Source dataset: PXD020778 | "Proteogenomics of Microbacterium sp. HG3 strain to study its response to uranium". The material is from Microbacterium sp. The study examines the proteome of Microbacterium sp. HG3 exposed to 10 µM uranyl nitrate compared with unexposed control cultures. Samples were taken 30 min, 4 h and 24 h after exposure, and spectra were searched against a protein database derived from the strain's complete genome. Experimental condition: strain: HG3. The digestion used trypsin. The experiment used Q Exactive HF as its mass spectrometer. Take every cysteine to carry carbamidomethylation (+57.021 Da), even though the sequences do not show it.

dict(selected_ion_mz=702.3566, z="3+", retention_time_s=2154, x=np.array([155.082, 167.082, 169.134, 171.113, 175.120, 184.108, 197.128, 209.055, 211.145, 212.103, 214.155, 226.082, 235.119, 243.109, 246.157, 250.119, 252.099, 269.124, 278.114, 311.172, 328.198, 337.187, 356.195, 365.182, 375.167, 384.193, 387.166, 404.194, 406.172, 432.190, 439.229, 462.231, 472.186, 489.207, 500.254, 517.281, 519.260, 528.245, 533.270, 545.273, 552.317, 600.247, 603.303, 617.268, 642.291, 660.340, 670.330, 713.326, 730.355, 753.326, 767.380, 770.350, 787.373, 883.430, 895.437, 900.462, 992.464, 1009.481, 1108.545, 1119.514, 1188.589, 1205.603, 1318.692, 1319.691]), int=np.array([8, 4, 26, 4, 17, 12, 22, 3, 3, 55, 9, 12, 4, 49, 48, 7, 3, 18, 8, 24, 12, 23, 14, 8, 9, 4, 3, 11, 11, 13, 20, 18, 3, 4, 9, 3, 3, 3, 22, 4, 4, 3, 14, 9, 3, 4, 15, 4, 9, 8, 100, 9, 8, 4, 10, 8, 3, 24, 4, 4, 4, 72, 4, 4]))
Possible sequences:
#1 IGPNYNQLPVNQPHASEAR [confident]
PTMs: none | Monoisotopic mass: 2104.0450 Da
Interpreted peaks: 767.38: y7; 1205.60: y11; 212.10: internal PN; 243.11: internal NQ; 246.16: y2; 169.13: internal PV-CO; 311.17: internal PVN; 1009.48: y9; 533.27: y5; 197.13: internal PV; 439.23: internal PVNQ; 269.12: internal GPN; 462.23: y4; 175.12: y1; 670.33: y6; 356.20: internal NQL; 603.30: y11++; 432.19: internal GPNY; 184.11: internal PN-CO; 406.17: internal YNQ; 895.44: y8; 770.35: b7-NH3; 375.17: internal PNY; 617.27: internal PNYNQ; 730.36: internal PNYNQL; 278.11: internal NY; 787.37: b7; 900.46: b8; 155.08: internal GP; 365.18: b4-NH3; 250.12: internal NY-CO; 235.12: internal PH; 545.27: b5; 1108.55: y10; 1319.69: y12 M+1; 171.11: b2; 1318.69: y12; 1188.59: y11-NH3; 883.43: b8-NH3; 489.21: internal PNYN; 384.19: y7++; 517.28: a5; 992.46: y9-NH3; 528.25: b5-NH3; 642.29: b6-NH3; 519.26: internal YNQL; 211.15: internal LP